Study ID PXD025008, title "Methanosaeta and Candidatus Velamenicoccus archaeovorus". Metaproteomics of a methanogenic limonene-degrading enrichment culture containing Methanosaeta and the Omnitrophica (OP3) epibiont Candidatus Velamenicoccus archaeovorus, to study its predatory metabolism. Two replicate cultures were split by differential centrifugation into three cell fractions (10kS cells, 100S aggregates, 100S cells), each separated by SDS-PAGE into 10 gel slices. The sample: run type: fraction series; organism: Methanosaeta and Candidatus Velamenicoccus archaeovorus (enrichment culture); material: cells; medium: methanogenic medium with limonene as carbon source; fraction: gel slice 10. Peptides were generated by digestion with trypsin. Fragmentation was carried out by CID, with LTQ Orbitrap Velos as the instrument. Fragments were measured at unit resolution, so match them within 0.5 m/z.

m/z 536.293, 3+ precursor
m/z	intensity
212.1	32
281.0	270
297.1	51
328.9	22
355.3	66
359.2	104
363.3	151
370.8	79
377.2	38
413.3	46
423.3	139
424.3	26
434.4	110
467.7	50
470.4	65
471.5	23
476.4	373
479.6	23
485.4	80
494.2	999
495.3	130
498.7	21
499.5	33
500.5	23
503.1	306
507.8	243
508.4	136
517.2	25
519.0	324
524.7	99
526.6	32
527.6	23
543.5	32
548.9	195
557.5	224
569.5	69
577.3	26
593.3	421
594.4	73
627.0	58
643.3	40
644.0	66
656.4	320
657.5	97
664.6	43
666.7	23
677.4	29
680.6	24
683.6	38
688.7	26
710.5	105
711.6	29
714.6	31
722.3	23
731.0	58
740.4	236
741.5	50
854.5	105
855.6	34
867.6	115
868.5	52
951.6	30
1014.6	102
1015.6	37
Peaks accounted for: 423.3 (y3+ +FEK) | 494.2 (y4+ +A) | 593.3 (y5+ +V) | 740.4 (y6+ +F) | 370.8 (y6++) | 854.5 (y7+ +N) | 951.6 (y8+ +P) | 476.4 (y8++) | 569.5 (y9++ +W) | 627.0 (y10++ +D) | 683.6 (y11++ +I) | 355.3 (b3+ +KLI) | 470.4 (b4+ +D) | 656.4 (b5+ +W) | 377.2 (b6++ +P) | 867.6 (b7+ +N) | 434.4 (b7++) | 1014.6 (b8+ +F) | 507.8 (b8++) | 557.5 (b9++ +V) | 424.3 (y3+ 13C) | 471.5 (b4+ 13C) | 495.3 (y4+ 13C) | 594.4 (y5+ 13C) | 657.5 (b5+ 13C) | 741.5 (y6+ 13C) | 855.6 (y7+ 13C) | 868.5 (b7+ 13C) | 1015.6 (b8+ 13C)
Call: KLIDWPNFVAFEK
Conf.: almost certain, 99%
Chemical formula: C79H115N17O19; Cleavages seen: 9 of 12; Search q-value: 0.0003; Neutral mass: 1605.857 Da; Residues whose order the peaks leave open: K1-L2, F11-K13